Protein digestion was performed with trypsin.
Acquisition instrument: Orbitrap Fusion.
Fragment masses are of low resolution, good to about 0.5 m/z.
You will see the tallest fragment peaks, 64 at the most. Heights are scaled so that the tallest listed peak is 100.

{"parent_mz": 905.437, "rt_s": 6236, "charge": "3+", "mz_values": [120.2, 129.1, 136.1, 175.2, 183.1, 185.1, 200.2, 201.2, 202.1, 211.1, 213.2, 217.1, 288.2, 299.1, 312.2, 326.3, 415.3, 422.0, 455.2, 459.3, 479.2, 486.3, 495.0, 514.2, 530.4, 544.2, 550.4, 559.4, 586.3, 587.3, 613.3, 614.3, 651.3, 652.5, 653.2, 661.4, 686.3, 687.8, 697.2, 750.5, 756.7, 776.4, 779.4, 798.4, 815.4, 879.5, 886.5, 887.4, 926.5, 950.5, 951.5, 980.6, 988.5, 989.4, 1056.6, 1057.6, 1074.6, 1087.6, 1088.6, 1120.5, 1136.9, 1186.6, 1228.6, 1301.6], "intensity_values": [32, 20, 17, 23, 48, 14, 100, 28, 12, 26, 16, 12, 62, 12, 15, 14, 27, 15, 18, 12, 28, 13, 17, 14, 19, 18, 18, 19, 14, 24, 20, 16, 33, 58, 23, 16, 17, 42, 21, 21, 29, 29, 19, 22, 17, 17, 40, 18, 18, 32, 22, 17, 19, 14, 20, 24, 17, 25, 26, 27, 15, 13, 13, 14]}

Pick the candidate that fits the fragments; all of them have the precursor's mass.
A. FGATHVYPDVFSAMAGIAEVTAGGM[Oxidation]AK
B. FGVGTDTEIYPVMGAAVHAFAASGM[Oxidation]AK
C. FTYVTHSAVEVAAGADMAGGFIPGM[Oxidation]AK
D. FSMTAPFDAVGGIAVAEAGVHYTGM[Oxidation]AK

Best fit: A
Counting the matched b and y ions gives 20 for A, 7 for B, 5 for C and 5 for D.

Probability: 99%
Labelled peaks: imm. F 120.2; y1-H2O 129.1; imm. Y 136.1; y3(2+) 183.1; y2-H2O 200.2; y7(2+) 326.3; y4 422.0; y5 479.2; b9(2+) 495.0; b5 514.2; b10(2+) 544.2; y6 550.4; b6 613.3; y7 651.3; b12(2+) 661.4; b13-H2O(2+) 687.8; b13(2+) or y15(2+) 697.2; y8 750.5; b7 776.4; y9 879.5; y10 950.5; y10 M+1 951.5; b9 988.5; b9 M+1 989.4; b10 1087.6; y12 1120.5